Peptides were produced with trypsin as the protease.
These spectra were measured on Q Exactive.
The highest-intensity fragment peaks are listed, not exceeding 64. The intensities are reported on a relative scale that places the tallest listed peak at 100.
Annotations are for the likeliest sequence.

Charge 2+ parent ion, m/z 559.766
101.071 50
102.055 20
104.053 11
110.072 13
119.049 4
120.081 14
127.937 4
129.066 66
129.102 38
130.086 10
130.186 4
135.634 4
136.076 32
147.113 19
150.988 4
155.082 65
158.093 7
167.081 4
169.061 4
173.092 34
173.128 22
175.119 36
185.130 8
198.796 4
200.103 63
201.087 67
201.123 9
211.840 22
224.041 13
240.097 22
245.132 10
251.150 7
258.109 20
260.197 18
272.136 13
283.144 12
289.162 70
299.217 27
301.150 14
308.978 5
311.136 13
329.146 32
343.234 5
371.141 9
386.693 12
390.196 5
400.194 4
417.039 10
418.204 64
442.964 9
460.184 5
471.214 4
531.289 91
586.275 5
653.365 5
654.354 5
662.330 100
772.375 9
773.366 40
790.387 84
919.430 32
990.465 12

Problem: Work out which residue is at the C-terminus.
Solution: R, that is, arginine.

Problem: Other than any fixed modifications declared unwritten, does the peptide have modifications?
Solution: No, nothing to report.

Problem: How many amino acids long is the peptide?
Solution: It has 10 residues.

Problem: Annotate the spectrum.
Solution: 175.12 = y1, 289.16 = y2, 418.20 = y3, 531.29 = y4, 662.33 = y5, 790.39 = y6, 919.43 = y7, 990.47 = y8, 129.07 = b2, 200.10 = b3, 329.15 = b4, 158.09 = y1-17, 272.14 = y2-17, 400.19 = y3-18, 772.38 = y6-18, 773.37 = y6-17, 386.69 = y6-18^2, 311.14 = b4-18, 101.07 = a2, 301.15 = a4, 173.09 = AE-28 internal, 201.09 = AE internal, 240.10 = EQ-18 internal, 245.13 = MI internal, 258.11 = EQ internal, 460.18 = AEQM internal, 102.06 = imm(E), 104.05 = imm(M)

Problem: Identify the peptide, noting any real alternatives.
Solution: GAAEQMIENR 99%

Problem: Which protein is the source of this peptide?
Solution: Uncharacterized HTH-type transcriptional regulator YwhA (ywhA, P70993), residues 102 to 111.

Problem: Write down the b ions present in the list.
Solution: b2, b3 and b4.

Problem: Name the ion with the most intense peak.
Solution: The peak at m/z 662.330 comes from y5, that is, the last 5 residues (MIENR), charge 1+.